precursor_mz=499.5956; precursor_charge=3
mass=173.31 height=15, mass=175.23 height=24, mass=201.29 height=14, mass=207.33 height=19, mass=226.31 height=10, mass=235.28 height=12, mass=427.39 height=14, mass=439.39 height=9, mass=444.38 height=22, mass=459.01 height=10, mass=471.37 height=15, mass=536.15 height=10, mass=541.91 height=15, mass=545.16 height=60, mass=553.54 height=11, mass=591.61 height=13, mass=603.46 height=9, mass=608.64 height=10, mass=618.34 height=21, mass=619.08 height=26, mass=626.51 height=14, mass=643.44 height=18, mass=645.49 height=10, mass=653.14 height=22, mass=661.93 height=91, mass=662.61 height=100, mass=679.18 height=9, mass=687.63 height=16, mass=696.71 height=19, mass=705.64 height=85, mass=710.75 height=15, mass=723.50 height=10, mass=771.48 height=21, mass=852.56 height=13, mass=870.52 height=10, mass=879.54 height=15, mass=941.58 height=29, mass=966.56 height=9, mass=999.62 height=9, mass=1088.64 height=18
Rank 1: SSSFFGLKKAPQEA
Posterior probability: 0.99
Modifications: none | Elemental formula: C68H105N17O21 | Intensity explained: 46% | Backbone bonds with an ion: 8 of 13 | Neutral mass: 1495.765 Da | Order not fixed by the main ion series: G6-L7, K9-A10, P11-A14
Ion assignments: 175.23 = b2, 444.38 = y4, 471.37 = y9(2+), 545.16 = y10(2+), 618.34 = y11(2+), 643.44 = y6, 661.93 = y12(2+), 705.64 = y13(2+), 771.48 = y7, 941.58 = y9, 1088.64 = y10

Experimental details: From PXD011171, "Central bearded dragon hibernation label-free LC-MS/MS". Derived from Pogona vitticeps. The study profiles transcriptome and proteome changes across the hibernation season in a reptile, the central bearded dragon. Brain, heart and skeletal muscle were taken from three male animals per time point; proteomics compared late hibernation with 2 months post-arousal using label-free quantification. The peptides result from digestion with trypsin. Measured on Orbitrap Fusion Lumos. Fragment m/z values are accurate only to about 0.5.